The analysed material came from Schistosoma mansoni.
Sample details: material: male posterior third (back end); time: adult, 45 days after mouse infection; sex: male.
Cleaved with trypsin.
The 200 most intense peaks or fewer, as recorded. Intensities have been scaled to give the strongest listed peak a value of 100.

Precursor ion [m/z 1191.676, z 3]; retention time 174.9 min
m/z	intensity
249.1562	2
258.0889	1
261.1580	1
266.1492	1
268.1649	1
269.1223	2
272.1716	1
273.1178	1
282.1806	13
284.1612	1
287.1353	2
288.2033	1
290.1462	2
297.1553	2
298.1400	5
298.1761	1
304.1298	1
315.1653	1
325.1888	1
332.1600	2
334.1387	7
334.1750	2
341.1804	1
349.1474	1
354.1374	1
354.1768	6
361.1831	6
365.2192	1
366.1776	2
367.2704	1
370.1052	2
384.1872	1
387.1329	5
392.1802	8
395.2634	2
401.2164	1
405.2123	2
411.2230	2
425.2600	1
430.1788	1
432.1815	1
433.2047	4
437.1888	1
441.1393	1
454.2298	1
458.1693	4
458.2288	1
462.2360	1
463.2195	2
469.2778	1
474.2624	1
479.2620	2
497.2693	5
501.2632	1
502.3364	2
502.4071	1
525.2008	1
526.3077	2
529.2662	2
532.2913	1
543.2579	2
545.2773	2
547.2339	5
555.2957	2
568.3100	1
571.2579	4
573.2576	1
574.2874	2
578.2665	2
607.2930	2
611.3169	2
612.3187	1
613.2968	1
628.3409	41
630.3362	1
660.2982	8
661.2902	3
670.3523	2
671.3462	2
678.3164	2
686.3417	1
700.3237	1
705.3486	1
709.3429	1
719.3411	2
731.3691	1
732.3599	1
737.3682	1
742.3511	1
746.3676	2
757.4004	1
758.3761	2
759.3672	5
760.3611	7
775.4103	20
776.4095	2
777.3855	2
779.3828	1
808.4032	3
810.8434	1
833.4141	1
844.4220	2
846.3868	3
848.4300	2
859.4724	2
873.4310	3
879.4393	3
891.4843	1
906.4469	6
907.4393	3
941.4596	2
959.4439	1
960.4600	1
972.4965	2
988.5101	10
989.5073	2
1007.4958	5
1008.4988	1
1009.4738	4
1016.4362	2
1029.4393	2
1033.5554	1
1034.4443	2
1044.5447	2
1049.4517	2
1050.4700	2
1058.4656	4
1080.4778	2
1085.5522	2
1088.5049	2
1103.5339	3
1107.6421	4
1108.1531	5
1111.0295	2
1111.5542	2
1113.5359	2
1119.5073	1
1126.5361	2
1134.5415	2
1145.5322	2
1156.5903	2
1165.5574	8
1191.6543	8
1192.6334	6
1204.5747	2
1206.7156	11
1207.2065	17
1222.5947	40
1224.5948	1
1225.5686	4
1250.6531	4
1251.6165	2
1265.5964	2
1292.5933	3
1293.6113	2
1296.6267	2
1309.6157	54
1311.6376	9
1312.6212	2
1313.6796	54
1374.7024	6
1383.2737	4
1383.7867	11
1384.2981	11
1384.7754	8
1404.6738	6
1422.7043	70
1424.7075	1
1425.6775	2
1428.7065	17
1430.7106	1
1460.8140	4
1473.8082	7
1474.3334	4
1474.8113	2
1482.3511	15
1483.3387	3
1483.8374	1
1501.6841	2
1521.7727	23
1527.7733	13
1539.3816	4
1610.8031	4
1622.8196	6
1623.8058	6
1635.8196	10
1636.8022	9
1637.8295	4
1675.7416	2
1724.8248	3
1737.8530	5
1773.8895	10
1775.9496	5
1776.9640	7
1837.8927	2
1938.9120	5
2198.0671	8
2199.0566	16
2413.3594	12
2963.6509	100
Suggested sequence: SQPALLPTPQQPTPSVGTVATIQLEVPRPPAIIR (0.55); something unlisted (0.45)
Assignments: 288.2033 -> y2; 366.1776 -> b4-H2O; 384.1872 -> b4; 469.2778 -> a5; 479.2620 -> b5-H2O; 497.2693 -> b5; 1033.5554 -> b10; 1107.6421 -> y21 2+; 1108.1531 -> y21 2+ isotope; 1206.7156 -> y23 2+; 1383.2737 -> y26 2+; 1383.7867 -> y26 2+ isotope; 1384.2981 -> y26 2+ 2nd isotope; 1473.8082 -> y28-NH3 2+; 1482.3511 -> y28 2+; 2963.6509 -> y28